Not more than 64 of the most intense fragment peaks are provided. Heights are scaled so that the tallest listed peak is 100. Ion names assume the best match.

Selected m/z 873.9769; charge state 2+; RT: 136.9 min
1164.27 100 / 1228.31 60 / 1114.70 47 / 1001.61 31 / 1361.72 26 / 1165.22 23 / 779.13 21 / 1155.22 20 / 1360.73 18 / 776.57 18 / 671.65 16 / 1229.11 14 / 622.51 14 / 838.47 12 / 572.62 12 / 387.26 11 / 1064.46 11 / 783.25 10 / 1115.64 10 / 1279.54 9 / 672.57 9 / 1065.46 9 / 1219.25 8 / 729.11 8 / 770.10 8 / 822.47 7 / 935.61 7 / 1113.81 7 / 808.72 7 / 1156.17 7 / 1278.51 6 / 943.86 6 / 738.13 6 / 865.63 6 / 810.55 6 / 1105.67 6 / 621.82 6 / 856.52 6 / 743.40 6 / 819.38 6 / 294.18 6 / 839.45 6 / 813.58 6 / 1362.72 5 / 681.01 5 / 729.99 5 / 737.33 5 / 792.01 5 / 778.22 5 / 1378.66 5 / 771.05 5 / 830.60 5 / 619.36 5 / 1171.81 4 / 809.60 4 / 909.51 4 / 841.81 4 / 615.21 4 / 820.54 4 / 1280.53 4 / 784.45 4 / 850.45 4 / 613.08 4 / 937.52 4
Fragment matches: y6 737.33 | y7 +T 838.47 | y8 +V 937.52 | y10 +QV 1164.27 | y12 +PV 1360.73 | y12^2 681.01 | b3 +C[Carbamidomethyl]LL 387.26 | b7 810.55 | b8 +V 909.51 | y7 isotope 839.45 | y10 isotope 1165.22
Proposed peptide: C[Carbamidomethyl]LLPVQVVTEHPLEL (toss-up)

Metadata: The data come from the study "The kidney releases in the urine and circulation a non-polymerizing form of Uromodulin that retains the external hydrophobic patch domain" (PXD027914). Species of origin: Homo sapiens. Recorded for this sample: method: Orbitrap Fusion Lumos, chymotrypsin digest, CID. The digest was prepared with chymotrypsin. These are CID spectra. MS2 resolution: low (0.5 m/z tolerance).